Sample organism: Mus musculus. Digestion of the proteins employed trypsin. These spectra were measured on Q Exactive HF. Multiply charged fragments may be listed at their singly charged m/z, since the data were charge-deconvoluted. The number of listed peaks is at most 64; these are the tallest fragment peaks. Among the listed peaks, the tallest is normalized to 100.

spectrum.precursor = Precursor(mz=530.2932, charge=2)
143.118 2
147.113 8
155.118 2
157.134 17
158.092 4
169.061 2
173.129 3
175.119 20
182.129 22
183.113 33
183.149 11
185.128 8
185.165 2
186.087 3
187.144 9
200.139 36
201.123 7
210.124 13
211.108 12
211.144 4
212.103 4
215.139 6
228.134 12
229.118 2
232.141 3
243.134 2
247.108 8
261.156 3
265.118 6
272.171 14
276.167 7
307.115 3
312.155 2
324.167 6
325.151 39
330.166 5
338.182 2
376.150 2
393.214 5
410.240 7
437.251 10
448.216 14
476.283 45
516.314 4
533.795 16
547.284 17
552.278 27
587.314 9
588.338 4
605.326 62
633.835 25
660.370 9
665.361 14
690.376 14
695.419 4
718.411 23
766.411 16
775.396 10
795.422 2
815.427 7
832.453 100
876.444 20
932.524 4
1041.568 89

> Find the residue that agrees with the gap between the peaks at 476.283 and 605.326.
With a residue mass of 129.043, glutamate (E) matches the gap of 129.043.

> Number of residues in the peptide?
Residue count: 9.

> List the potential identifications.
QVNLESLTR
Confidence: confident
Also possible: none found

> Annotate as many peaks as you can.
{"y1-NH3": 158.092, "SL-CO internal": 173.129, "y1": 175.119, "SL-H2O internal": 183.113, "LT-CO internal": 187.144, "a2": 200.139, "SL internal": 201.123, "b2-H2O": 210.124, "b2-NH3": 211.108, "LT internal": 215.139, "b2": 228.134, "LE internal": 243.134, "y2": 276.167, "LES-H2O internal": 312.155, "b3-H2O": 324.167, "b3-NH3": 325.151, "LES internal": 330.166, "b4-H2O": 437.251, "y4": 476.283, "y5-H2O": 587.314, "y5": 605.326, "y6": 718.411, "b7-H2O": 766.411, "y7-NH3": 815.427, "y7": 832.453}

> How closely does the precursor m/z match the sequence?
The calculated m/z equals 530.2933; accordingly, the error equals -0.2 ppm.

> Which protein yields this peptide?
Ott protein (Ott, Q62012), residues 77 to 85 (shared; other genes: 10).